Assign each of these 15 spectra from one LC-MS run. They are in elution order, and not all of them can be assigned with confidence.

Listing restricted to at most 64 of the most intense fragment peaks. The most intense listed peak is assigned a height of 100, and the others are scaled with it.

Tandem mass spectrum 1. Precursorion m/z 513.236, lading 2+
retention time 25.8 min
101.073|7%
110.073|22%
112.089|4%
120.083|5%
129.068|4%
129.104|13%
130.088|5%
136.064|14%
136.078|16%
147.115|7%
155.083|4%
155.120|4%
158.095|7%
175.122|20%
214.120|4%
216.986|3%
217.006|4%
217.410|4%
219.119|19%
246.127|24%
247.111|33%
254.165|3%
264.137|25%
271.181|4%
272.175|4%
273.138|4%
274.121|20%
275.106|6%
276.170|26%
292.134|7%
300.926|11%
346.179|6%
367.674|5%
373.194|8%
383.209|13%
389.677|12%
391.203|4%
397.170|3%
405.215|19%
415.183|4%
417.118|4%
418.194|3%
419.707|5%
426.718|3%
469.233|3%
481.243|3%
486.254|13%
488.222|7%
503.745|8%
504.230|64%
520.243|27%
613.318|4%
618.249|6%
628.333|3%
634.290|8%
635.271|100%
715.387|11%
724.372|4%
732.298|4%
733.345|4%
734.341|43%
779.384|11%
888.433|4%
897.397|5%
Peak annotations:
* 175.122 = y1+ +R
* 276.170 = y2+ +T
* 405.215 = y3+ +E
* 520.243 = y4+ +D
* 635.271 = y5+ +N[Deamidated]
* 734.341 = y6+ +V
* 367.674 = y6++
* 292.134 = b2+ +QY
* 391.203 = b3+ +V
* 158.095 = y1-NH3+
* 618.249 = y5-NH3+
* 274.121 = b2-H2O+
* 275.106 = b2-NH3+
* 373.194 = b3-H2O+
* 488.222 = b4-H2O+
* 732.298 = b6-H2O+
* 101.073 = a1+
* 264.137 = a2+
* 504.230 = precursor-H2O++
* 112.089 = Imm-R-NH3
* 136.078 = Imm-Y
Peptide candidates: {"QYVN[Deamidated]DETR": "99%"}

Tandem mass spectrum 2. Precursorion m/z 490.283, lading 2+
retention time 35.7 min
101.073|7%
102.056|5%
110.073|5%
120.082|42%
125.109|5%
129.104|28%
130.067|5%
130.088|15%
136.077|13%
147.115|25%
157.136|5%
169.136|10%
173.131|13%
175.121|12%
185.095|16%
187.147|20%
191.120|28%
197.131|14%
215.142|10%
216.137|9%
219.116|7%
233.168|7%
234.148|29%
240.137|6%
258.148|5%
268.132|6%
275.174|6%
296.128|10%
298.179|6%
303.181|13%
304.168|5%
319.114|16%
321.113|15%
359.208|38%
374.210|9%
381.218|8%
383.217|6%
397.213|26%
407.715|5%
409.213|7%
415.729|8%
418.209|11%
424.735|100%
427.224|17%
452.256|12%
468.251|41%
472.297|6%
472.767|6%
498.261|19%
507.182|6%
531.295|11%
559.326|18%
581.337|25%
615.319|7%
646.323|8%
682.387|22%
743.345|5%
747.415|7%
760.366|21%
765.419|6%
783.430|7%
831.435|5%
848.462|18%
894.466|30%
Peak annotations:
* 147.115 = y1+ +K
* 234.148 = y2+ +S
* 397.213 = y3+ +Y
* 468.251 = y4+ +A
* 581.337 = y5+ +I
* 682.387 = y6+ +T
* 765.419 = y7+ +T[Dehydrated]
* 383.217 = y7++
* 215.142 = b2+ +LT
* 298.179 = b3+ +T[Dehydrated]
* 129.104 = y1-H2O+
* 130.088 = y1-NH3+
* 216.137 = y2-H2O+
* 747.415 = y7-H2O+
* 374.210 = y7-H2O++
* 848.462 = y8-H2O+
* 424.735 = y8-H2O++
* 197.131 = b2-H2O+
* 381.218 = b4-H2O+
* 187.147 = a2+
* 185.095 = int(TT[Dehydrated])
* 136.077 = Imm-Y
Peptide candidates: {"LTT[Dehydrated]TIAYSK": "80%", "LT[Dehydrated]TTIAYSK": "5%"}

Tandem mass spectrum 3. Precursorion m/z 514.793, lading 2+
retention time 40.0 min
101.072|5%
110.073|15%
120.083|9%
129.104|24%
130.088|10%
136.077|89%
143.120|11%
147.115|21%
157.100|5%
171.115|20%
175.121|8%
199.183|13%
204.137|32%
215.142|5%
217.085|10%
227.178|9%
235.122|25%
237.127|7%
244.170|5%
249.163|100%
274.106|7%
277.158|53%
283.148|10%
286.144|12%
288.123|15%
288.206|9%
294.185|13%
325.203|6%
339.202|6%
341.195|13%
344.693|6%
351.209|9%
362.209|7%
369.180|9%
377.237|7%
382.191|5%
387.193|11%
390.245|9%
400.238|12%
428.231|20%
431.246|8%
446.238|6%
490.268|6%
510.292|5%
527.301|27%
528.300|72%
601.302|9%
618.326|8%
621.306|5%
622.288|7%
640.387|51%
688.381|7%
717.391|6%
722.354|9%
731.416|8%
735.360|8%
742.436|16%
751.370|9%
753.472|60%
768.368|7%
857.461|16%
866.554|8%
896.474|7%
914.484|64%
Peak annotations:
* 147.115 = y1+ +K
* 294.185 = y2+ +F
* 431.246 = y3+ +H
* 528.300 = y4+ +P
* 742.436 = y6+ +TL
* 857.461 = y7+ +D
* 914.484 = y8+ +G
* 171.115 = b2+ +IG
* 286.144 = b3+ +D
* 387.193 = b4+ +T
* 129.104 = y1-H2O+
* 130.088 = y1-NH3+
* 277.158 = y2-NH3+
* 510.292 = y4-H2O+
* 896.474 = y8-H2O+
* 369.180 = b4-H2O+
* 143.120 = a2+
* 274.106 = int(GDT)
* 382.191 = int(PHF)
* 110.073 = Imm-H
* 120.083 = Imm-F
Peptide candidates: {"IGDTLPHFK with an M+1 precursor": "99%"}

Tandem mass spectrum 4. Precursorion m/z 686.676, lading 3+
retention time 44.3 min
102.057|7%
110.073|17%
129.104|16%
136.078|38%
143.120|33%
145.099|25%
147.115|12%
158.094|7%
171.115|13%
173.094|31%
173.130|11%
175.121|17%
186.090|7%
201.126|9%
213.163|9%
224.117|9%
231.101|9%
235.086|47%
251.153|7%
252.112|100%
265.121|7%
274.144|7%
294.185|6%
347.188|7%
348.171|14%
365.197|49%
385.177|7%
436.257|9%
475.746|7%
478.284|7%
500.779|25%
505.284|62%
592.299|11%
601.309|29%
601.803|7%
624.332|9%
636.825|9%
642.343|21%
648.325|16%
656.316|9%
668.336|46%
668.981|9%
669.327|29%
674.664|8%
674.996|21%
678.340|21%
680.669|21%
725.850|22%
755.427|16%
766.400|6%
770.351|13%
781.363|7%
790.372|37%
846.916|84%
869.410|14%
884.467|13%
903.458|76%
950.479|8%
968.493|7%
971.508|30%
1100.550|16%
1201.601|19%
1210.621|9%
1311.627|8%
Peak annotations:
* 175.121 = y1+ +R
* 436.257 = y8++
* 500.779 = y9++ +E
* 668.336 = y12++ +GYD
* 725.850 = y13++ +D
* 790.372 = y14++ +E
* 846.916 = y15++ +I
* 903.458 = y16++ +L
* 648.325 = y17+++ +H
* 252.112 = b2+ +NH
* 365.197 = b3+ +L
* 478.284 = b4+ +I
* 158.094 = y1-NH3+
* 781.363 = y14-H2O++
* 235.086 = b2-NH3+
* 347.188 = b3-H2O+
* 348.171 = b3-NH3+
* 224.117 = a2+
* 680.669 = precursor-NH3+++
* 251.153 = int(HL)
* 102.057 = Imm-E
* 110.073 = Imm-H
* 136.078 = Imm-Y
Peptide candidates: {"NHLIEDGYDEAMGARPLR with an M+1 precursor": "90%"}

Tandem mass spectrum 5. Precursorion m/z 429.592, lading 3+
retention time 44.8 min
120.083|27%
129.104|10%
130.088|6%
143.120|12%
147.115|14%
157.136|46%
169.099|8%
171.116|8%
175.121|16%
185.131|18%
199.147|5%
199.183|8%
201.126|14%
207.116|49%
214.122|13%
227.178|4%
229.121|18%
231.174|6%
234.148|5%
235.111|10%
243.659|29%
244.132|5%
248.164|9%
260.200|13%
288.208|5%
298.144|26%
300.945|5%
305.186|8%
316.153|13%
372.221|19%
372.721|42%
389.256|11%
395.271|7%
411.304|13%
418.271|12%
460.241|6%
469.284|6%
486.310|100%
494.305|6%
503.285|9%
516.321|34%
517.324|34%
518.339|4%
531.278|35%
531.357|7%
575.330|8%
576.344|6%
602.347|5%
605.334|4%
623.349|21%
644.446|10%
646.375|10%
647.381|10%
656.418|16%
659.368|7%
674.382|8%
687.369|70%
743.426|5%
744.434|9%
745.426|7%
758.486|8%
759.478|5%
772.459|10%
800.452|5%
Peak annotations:
* 175.121 = y1+ +R
* 288.208 = y2+ +L
* 389.256 = y3+ +T
* 486.310 = y4+ +P
* 243.659 = y4++
* 656.418 = y6+ +GI
* 460.241 = b4+
* 531.278 = b5+ +A
* 687.369 = b7+ +VG
* 800.452 = b8+ +I
* 469.284 = y4-NH3+
* 503.285 = a5+
* 772.459 = a8+
* 244.132 = int(TAA)
Peptide candidates: {"RMTAAVGIPTLR with an M+1 precursor": "99%"}

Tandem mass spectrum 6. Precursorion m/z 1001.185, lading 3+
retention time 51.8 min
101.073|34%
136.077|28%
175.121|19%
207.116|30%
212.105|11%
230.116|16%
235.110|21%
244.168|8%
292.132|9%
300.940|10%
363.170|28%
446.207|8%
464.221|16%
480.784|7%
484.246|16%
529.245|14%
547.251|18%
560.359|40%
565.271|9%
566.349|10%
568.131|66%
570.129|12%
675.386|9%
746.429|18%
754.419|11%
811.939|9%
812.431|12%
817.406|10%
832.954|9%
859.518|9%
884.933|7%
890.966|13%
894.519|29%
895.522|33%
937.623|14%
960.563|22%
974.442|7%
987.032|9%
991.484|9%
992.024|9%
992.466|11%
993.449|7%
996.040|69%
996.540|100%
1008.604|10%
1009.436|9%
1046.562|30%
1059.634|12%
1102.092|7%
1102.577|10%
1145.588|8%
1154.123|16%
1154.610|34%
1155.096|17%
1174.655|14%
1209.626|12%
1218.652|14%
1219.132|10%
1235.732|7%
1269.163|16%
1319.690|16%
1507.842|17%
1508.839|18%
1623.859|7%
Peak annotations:
* 175.121 = y1+ +R
* 560.359 = y5+
* 675.386 = y6+ +D
* 746.429 = y7+ +A
* 859.518 = y8+ +L
* 960.563 = y9+ +T
* 480.784 = y9++
* 1059.634 = y10+ +V
* 1174.655 = y11+ +D
* 1507.842 = y14+ +GYL
* 754.419 = y14++
* 811.939 = y15++ +N[Deamidated]
* 890.966 = y17++ +GT
* 996.040 = y19++ +PL
* 1046.562 = y20++ +T
* 1154.123 = y22++ +SQ
* 235.110 = b2+ +AY
* 363.170 = b3+ +Q
* 464.221 = b4+ +T
* 565.271 = b5+ +T
* 987.032 = y19-H2O++
* 1102.092 = y21-NH3++
* 1145.588 = y22-NH3++
* 1209.626 = y23-NH3++
* 446.207 = b4-H2O+
* 547.251 = b5-H2O+
* 207.116 = a2+
* 212.105 = int(QT-H2O)
* 230.116 = int(QT)
* 292.132 = int(YQ)
* 484.246 = int(PLGTN[Deamidated])
* 101.073 = Imm-Q
* 136.077 = Imm-Y
* 996.540 = y19++ M+1
* 1508.839 = y14+ M+1
Peptide candidates: {"AYQTTQSQTPLGTN[Deamidated]GYLDVTLADGTVKR with an M+2 precursor": "90%"}
Source protein: Aspartyl/glutamyl-tRNA(Asn/Gln) amidotransferase subunit B (gatB, A0ABM9V7C8)

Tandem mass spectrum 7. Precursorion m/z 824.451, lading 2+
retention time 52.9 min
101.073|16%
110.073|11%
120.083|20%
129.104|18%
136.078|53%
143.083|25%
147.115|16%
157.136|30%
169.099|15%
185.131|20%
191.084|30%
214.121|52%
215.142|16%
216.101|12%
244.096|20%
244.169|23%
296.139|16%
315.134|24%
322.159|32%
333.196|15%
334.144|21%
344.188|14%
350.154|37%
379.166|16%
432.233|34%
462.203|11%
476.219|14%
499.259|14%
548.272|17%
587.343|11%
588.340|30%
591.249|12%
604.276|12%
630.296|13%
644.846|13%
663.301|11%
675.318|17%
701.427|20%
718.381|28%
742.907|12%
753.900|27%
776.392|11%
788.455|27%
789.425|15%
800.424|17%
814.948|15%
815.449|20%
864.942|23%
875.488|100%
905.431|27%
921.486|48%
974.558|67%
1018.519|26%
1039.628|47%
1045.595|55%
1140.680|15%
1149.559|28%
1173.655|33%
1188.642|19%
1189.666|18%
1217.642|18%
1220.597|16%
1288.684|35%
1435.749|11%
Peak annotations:
* 147.115 = y1+ +K
* 588.340 = y5+
* 701.427 = y6+ +I
* 1039.628 = y9+ +PQI
* 1140.680 = y10+ +T
* 216.101 = b2+ +QS
* 379.166 = b3+ +Y
* 129.104 = y1-H2O+
* 591.249 = b5-NH3+
* 101.073 = a1+
* 814.948 = precursor-H2O++
* 136.078 = Imm-Y
* 815.449 = precursor-H2O++ M+1
Peptide candidates: {"QSYQTPQIIEQLAK with an M+1 precursor": "85%"}

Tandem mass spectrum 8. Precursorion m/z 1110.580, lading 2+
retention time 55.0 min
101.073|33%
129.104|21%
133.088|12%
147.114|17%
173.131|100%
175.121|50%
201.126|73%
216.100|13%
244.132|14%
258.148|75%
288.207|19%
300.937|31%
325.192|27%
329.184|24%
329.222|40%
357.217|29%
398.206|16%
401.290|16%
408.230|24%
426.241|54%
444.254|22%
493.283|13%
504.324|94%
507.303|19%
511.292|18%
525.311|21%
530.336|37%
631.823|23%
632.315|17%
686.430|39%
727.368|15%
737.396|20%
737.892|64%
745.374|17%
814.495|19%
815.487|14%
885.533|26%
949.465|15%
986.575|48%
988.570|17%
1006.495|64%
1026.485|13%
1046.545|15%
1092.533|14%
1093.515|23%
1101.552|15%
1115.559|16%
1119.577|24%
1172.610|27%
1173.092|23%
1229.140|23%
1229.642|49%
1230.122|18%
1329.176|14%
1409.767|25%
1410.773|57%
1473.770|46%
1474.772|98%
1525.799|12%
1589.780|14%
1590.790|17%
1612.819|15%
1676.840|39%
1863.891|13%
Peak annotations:
* 175.121 = y1+ +R
* 288.207 = y2+ +I
* 401.290 = y3+ +I
* 530.336 = y4+ +E
* 686.430 = y6+ +GV
* 814.495 = y7+ +Q
* 885.533 = y8+ +A
* 986.575 = y9+ +T
* 1473.770 = y13+
* 737.396 = y13++
* 201.126 = b2+ +TV
* 258.148 = b3+ +G
* 357.217 = b4+ +V
* 444.254 = b5+ +S
* 745.374 = b8+ +VSD
* 1409.767 = y13-CH4SO+
* 426.241 = b5-H2O+
* 525.311 = b6-H2O+
* 727.368 = b8-H2O+
* 173.131 = a2+
* 329.222 = a4+
* 244.132 = int(GVS)
* 101.073 = Imm-Q
* 737.892 = y13++ M+1
* 1410.773 = y13-CH4SO+ M+1
* 1474.772 = y13+ M+1
Peptide candidates: {"TVGVSVSDPM[Oxidation]GWTAQGVEIIR with an M+2 precursor": "85%", "TVGVSVSDPMGW[Oxidation]TAQGVEIIR with an M+2 precursor": "15%"}

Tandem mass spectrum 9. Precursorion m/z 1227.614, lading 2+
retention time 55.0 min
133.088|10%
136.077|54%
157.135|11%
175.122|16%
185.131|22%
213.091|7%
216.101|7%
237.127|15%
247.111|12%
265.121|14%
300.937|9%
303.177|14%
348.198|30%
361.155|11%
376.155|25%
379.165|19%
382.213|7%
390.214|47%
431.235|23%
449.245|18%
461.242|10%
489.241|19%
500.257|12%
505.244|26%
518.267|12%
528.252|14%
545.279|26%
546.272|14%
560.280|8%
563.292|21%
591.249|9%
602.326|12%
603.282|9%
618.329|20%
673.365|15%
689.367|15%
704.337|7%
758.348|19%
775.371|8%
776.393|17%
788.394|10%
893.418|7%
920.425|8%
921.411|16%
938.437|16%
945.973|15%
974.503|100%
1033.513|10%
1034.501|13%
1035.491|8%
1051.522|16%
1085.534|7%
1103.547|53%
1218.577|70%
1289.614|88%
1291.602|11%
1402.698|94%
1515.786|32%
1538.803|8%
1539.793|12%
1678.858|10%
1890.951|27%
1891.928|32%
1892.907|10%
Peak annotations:
* 175.122 = y1+ +R
* 390.214 = y3+ +SQ
* 505.244 = y4+ +D
* 618.329 = y5+ +L
* 689.367 = y6+ +A
* 776.393 = y7+ +S
* 974.503 = y9+ +PT
* 1103.547 = y10+ +E
* 1218.577 = y11+ +D
* 1289.614 = y12+ +A
* 1402.698 = y13+ +L
* 1515.786 = y14+ +I
* 1678.858 = y15+ +Y
* 945.973 = y17++ +PD
* 185.131 = b2+ +AL
* 348.198 = b3+ +Y
* 449.245 = b4+ +T
* 563.292 = b5+ +N
* 775.371 = b7+ +PD
* 938.437 = b8+ +Y
* 1051.522 = b9+ +I
* 1085.534 = y10-H2O+
* 431.235 = b4-H2O+
* 545.279 = b5-H2O+
* 758.348 = b7-NH3+
* 920.425 = b8-H2O+
* 921.411 = b8-NH3+
* 1033.513 = b9-H2O+
* 1034.501 = b9-NH3+
* 157.135 = a2+
* 213.091 = int(PD)
* 216.101 = int(TN)
* 237.127 = int(YT-CO)
* 247.111 = int(YT-H2O)
* 265.121 = int(YT)
* 361.155 = int(YTN-H2O)
* 376.155 = int(PDY)
* 379.165 = int(YTN)
* 489.241 = int(PDYI)
* 602.326 = int(PDYIL)
* 673.365 = int(PDYILA)
* 136.077 = Imm-Y
Peptide candidates: {"ALYTNPDYILADEPTSALDSQR with an M+1 precursor": "99%"}

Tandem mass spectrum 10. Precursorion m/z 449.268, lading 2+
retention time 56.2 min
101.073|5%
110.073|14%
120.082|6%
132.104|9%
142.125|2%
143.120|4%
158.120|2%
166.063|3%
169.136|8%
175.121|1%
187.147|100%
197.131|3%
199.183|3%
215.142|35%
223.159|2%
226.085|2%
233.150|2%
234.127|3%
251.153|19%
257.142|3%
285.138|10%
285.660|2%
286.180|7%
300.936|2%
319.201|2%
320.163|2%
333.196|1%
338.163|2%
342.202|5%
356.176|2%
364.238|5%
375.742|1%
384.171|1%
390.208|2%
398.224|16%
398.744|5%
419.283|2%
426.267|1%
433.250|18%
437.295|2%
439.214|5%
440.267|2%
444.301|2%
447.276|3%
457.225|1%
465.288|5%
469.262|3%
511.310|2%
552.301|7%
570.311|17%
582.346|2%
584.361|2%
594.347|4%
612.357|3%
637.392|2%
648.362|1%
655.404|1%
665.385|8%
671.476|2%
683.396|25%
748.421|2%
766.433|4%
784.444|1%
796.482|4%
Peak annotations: none
Peptide candidates: no confident match

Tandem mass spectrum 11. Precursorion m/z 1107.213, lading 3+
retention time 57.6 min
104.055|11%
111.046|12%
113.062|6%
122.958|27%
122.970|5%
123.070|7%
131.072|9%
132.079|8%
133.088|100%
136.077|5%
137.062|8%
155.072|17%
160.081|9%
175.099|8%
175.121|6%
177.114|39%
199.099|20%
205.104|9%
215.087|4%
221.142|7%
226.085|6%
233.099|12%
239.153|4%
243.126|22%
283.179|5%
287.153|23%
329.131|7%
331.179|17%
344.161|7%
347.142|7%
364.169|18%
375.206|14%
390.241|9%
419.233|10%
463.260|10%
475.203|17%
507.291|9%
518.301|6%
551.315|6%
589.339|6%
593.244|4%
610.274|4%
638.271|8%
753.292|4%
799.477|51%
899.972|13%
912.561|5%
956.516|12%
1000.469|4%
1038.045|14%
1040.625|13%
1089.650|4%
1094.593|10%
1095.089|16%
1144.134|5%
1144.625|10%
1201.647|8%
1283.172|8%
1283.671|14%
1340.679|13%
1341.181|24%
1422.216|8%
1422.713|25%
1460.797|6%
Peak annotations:
* 390.241 = y4+
* 518.301 = y5+ +Q
* 589.339 = y6+ +A
* 799.477 = y8+ +PL
* 912.561 = y9+ +I
* 1040.625 = y11+ +GA
* 1460.797 = y15+
* 899.972 = y19++
* 956.516 = y20++ +L
* 1038.045 = y21++ +Y
* 1094.593 = y22++ +L
* 1144.134 = y23++ +V
* 1201.647 = y24++ +D
* 1283.172 = y25++ +Y
* 1340.679 = y26++ +D
* 1422.216 = y27++ +Y
* 233.099 = b2+ +MT
* 347.142 = b3+ +N
* 475.203 = b4+ +Q
* 638.271 = b5+ +Y
* 753.292 = b6+ +D
* 215.087 = b2-H2O+
* 329.131 = b3-H2O+
* 205.104 = a2+
* 610.274 = a5+
* 344.161 = int(TNQ)
* 104.055 = Imm-M
* 136.077 = Imm-Y
* 1095.089 = y22++ M+1
* 1283.671 = y25++ M+1
* 1341.181 = y26++ M+1
* 1422.713 = y27++ M+1
Peptide candidates: {"MTNQYDYDVLYLGSGHGTFDGAIPLAQSGVK with an M+2 precursor": "99%"}

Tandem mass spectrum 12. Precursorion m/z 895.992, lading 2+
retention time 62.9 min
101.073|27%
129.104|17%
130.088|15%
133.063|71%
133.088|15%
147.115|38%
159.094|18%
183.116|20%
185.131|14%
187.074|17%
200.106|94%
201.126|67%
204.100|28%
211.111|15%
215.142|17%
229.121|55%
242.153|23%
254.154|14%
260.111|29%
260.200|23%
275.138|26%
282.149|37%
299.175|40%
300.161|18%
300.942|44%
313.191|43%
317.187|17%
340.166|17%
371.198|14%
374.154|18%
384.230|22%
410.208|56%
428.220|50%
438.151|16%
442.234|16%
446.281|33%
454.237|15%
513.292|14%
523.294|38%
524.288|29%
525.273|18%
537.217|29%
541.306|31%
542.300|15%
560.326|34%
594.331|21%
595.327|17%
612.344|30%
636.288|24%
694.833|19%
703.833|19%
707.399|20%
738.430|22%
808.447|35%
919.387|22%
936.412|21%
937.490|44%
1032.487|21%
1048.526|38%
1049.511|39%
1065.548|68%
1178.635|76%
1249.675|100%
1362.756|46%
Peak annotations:
* 147.115 = y1+ +K
* 260.200 = y2+ +I
* 446.281 = y3+ +W
* 560.326 = y4+ +N
* 707.399 = y5+ +F
* 808.447 = y6+ +T
* 937.490 = y7+ +E
* 1065.548 = y8+ +Q
* 1178.635 = y9+ +I
* 1249.675 = y10+ +A
* 1362.756 = y11+ +L
* 229.121 = b2+ +EV
* 300.161 = b3+ +A
* 428.220 = b4+ +Q
* 541.306 = b5+ +L
* 612.344 = b6+ +A
* 129.104 = y1-H2O+
* 130.088 = y1-NH3+
* 1048.526 = y8-NH3+
* 211.111 = b2-H2O+
* 282.149 = b3-H2O+
* 410.208 = b4-H2O+
* 523.294 = b5-H2O+
* 594.331 = b6-H2O+
* 201.126 = a2+
* 185.131 = int(LA)
* 200.106 = int(AQ)
* 242.153 = int(QL)
* 299.175 = int(VAQ)
* 313.191 = int(AQL)
* 371.198 = int(IQE)
* 384.230 = int(AQLA)
* 442.234 = int(AIQE)
* 101.073 = Imm-Q
* 159.094 = Imm-W
Peptide candidates: {"EVAQLAIQETFNWIK with an M+1 precursor": "99%"}

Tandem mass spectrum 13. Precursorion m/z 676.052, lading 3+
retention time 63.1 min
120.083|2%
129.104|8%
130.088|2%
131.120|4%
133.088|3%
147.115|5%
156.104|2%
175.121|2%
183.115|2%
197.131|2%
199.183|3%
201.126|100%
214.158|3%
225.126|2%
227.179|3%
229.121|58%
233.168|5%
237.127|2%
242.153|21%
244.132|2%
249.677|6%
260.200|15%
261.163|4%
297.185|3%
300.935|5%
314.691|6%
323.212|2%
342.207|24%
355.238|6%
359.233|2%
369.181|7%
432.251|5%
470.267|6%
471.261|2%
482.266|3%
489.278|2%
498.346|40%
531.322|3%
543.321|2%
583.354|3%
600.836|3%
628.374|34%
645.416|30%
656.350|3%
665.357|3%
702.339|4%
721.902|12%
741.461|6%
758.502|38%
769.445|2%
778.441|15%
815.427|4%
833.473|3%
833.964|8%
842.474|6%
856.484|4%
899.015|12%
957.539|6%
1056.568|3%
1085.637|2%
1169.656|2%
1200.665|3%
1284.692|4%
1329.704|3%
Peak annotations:
* 147.115 = y1+ +K
* 260.200 = y2+ +L
* 432.251 = y4+ +GD
* 531.322 = y5+ +V
* 628.374 = y6+ +P
* 314.691 = y6++
* 741.461 = y7+ +I
* 856.484 = y8+ +D
* 957.539 = y9+ +T
* 1085.637 = y10+ +K
* 543.321 = y10++
* 1200.665 = y11+ +D
* 600.836 = y11++
* 1329.704 = y12+ +E
* 665.357 = y12++
* 721.902 = y13++ +I
* 778.441 = y14++ +I
* 842.474 = y15++ +Q
* 899.015 = y16++ +L
* 229.121 = b2+ +DI
* 342.207 = b3+ +L
* 470.267 = b4+ +Q
* 583.354 = b5+ +I
* 1169.656 = b10+
* 1284.692 = b11+ +D
* 129.104 = y1-H2O+
* 130.088 = y1-NH3+
* 656.350 = y12-H2O++
* 769.445 = y14-H2O++
* 833.473 = y15-H2O++
* 833.964 = y15-NH3++
* 201.126 = a2+
* 197.131 = int(PV)
* 199.183 = int(IL-CO)
* 214.158 = int(LQ-CO)
* 227.179 = int(IL)
* 242.153 = int(LQ)
* 244.132 = int(DK)
* 355.238 = int(ILQ)
* 369.181 = int(PVGD)
* 482.266 = int(PVGDL)
Peptide candidates: {"DILQIIEDKTDIPVGDLK with an M+1 precursor": "99%"}

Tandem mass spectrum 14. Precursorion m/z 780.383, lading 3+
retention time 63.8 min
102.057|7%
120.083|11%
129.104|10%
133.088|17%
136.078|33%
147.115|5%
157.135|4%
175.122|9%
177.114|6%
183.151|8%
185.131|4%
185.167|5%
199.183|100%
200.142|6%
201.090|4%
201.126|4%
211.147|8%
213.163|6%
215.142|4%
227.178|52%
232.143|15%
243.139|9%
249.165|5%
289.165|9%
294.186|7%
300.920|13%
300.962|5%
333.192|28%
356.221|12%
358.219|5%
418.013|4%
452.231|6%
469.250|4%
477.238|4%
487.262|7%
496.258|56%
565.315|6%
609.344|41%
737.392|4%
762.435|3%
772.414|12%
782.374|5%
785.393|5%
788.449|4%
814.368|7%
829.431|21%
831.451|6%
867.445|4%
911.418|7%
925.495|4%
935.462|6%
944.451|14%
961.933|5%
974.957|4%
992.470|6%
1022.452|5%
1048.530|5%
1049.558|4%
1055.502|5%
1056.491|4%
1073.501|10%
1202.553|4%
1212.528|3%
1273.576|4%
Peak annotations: none
Peptide candidates: no peptide assigned

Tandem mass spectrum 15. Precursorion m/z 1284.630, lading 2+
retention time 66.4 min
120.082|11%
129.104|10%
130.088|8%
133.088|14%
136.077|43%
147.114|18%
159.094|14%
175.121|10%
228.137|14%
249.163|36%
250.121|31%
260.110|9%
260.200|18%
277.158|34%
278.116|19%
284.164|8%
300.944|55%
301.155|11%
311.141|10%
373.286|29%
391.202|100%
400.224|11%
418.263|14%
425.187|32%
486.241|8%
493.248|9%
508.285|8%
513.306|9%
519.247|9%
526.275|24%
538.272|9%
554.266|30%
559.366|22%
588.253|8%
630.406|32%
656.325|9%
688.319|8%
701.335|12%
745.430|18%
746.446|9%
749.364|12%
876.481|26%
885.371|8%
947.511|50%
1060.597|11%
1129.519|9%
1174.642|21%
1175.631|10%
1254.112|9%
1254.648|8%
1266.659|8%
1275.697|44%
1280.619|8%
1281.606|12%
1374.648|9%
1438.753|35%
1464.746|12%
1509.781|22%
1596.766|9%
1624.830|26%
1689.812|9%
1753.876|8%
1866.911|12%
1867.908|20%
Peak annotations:
* 147.114 = y1+ +K
* 260.200 = y2+ +L
* 373.286 = y3+ +L
* 559.366 = y4+ +W
* 630.406 = y5+ +A
* 745.430 = y6+ +D
* 876.481 = y7+ +M
* 947.511 = y8+ +A
* 1060.597 = y9+ +I
* 1174.642 = y10+ +N
* 1275.697 = y11+ +T
* 1438.753 = y12+ +Y
* 1509.781 = y13+ +A
* 1624.830 = y14+ +D
* 1753.876 = y15+ +Q[Deamidated]
* 1867.908 = y16+ +N
* 277.158 = b2+ +YI
* 391.202 = b3+ +N
* 554.266 = b4+ +Y
* 701.335 = b5+ +F
* 129.104 = y1-H2O+
* 130.088 = y1-NH3+
* 249.163 = a2+
* 526.275 = a4+
* 228.137 = int(IN)
* 250.121 = int(NY-CO)
* 278.116 = int(NY)
* 311.141 = int(YF)
* 400.224 = int(TNIA)
* 425.187 = int(NYF)
* 486.241 = int(DAWL)
* 538.272 = int(INYF)
* 120.082 = Imm-F
* 136.077 = Imm-Y
* 159.094 = Imm-W
Peptide candidates: {"YINYFNQ[Deamidated]DAYTNIAMDAWLLK": "45%", "YINYFN[Deamidated]QDAYTNIAMDAWLLK": "25%", "YINYFNQDAYTNIAMDAWLLK with an M+1 precursor": "20%"}

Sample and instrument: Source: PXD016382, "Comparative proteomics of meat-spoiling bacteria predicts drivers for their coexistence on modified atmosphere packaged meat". Enzyme: trypsin. Spectra were recorded on Q Exactive HF-X using HCD fragmentation.